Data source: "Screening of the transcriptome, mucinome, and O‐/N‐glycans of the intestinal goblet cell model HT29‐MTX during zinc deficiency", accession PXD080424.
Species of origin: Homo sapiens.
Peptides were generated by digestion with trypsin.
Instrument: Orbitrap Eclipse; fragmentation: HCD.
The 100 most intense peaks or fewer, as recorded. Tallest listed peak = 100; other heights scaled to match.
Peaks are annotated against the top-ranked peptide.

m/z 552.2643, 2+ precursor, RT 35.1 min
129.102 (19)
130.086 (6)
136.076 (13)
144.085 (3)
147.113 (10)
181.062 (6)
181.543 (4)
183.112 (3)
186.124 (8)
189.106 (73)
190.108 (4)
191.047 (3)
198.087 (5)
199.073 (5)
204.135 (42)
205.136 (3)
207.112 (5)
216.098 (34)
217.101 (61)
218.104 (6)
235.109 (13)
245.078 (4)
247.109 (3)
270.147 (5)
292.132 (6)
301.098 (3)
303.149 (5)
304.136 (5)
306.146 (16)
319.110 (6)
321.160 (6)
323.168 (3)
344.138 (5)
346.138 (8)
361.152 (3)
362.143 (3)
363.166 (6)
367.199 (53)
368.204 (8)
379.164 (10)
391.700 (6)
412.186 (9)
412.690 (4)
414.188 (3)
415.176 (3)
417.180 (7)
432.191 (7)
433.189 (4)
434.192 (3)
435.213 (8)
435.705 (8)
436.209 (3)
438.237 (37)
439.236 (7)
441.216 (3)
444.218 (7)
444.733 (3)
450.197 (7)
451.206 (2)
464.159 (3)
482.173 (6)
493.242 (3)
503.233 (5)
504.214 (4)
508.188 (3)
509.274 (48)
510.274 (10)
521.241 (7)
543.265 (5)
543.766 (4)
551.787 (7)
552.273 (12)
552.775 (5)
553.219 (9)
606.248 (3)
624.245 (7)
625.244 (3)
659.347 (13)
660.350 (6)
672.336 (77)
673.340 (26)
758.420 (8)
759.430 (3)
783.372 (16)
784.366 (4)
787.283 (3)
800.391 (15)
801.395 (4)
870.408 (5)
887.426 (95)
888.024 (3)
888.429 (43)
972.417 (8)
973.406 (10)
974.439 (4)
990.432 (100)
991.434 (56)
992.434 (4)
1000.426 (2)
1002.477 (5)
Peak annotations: y1 at 147.113 | y2 at 204.135 | y3 at 367.199 | y4 at 438.237 | y5 at 509.274 | y6 at 672.336 | y7 at 800.391 | y8 at 887.426 | y8++ at 444.218 | y9 at 990.432 | b2 at 217.101 | b3 at 304.136 | b4 at 432.191 | y1-H2O at 129.102 | y1-NH3 at 130.086 | y2-H2O at 186.124 | y7-NH3 at 783.372 | y8-NH3 at 870.408 | y8-H2O++ at 435.213 | y8-NH3++ at 435.705 | y9-H2O at 972.417 | y9-NH3 at 973.406 | b4-H2O at 414.188 | a2 at 189.106 | precursor-H2O++ at 543.265 | int CS at 191.047 | int SQ-H2O at 198.087 | int YA-CO at 207.112 | int SQ at 216.098 | int YA at 235.109 | int QY at 292.132 | int CSQ-H2O at 301.098 | int YAA at 306.146 | int CSQ at 319.110 | int SQY-H2O at 361.152 | int QYA at 363.166 | int SQY at 379.164 | int SQYA at 450.197 | int CSQY at 482.173 | imm Y at 136.076 | a2 isotope at 190.108 | y2 isotope at 205.136 | b2 isotope at 218.104 | y3 isotope at 368.204 | y8-NH3++ isotope at 436.209 | y4 isotope at 439.236 | y5 isotope at 510.274 | precursor-H2O++ isotope at 543.766 | y6 isotope at 673.340 | y7 isotope at 801.395 | y8 isotope at 888.429 | y9 isotope at 991.434 | y9 2nd isotope at 992.434
Peptide: ICSQYAAYGK (0.99)
PTMs: none
Theoretical neutral mass: 1102.5117 Da
Mass error: +2.1 ppm
Share of listed intensity explained: 82%
Cleavages seen: 9 of 9
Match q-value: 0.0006
Protein: Vitamin D-binding protein (GC, Q3MHN5)
Residues: 219-228
Neutral mass: 1102.514 Da